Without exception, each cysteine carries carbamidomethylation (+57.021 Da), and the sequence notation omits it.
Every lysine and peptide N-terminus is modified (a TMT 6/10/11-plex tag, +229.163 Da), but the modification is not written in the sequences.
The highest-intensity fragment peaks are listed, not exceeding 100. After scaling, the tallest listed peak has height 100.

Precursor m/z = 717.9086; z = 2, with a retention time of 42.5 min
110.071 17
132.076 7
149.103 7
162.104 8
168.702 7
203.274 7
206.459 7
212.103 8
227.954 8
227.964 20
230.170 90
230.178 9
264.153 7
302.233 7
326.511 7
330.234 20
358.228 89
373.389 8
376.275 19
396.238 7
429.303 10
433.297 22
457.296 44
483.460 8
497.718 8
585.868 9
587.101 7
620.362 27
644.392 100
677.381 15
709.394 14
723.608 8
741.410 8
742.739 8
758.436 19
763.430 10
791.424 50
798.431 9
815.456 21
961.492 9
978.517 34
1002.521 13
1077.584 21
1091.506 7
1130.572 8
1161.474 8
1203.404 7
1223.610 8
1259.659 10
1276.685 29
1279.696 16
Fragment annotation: 644.392 -> y4 | 230.170 -> cleaved tag | 358.228 -> b1 | 791.424 -> b5 | 457.296 -> b2 | 978.517 -> y7 | 620.362 -> b3 | 433.297 -> y2 | 1077.584 -> y8 | 815.456 -> y6 | 330.234 -> a1 | 376.275 -> y1 | 758.436 -> y5 | 677.381 -> b4 | 709.394 -> p-NH3^2 | 1002.521 -> b7 | 763.430 -> a5 | 429.303 -> a2 | 798.431 -> y6-NH3 | 961.492 -> y7-NH3 | 741.410 -> y5-NH3 | 212.103 -> int NP
Top hit: QVYGNPNGK
Estimated confidence: 99%
Alternatives: nothing close
Precursor error: -0.4 ppm
Intensity explained: 70%
Backbone bonds with an ion: 7 of 8
Species: Drosophila melanogaster
Precursor neutral mass: 1433.803 Da

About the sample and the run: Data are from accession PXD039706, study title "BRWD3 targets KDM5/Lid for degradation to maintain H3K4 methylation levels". Material from Drosophila melanogaster was analysed. Sample conditions: material: embryos; time: 18-24 h after egg laying; extract: anti-HA immunoprecipitation; mixed conditions: BRWD3-HA IP and Oregon-R control IP, 3 replicates each. Digest: trypsin. The mass spectrometer used was Orbitrap Fusion, with HCD as the fragmentation method.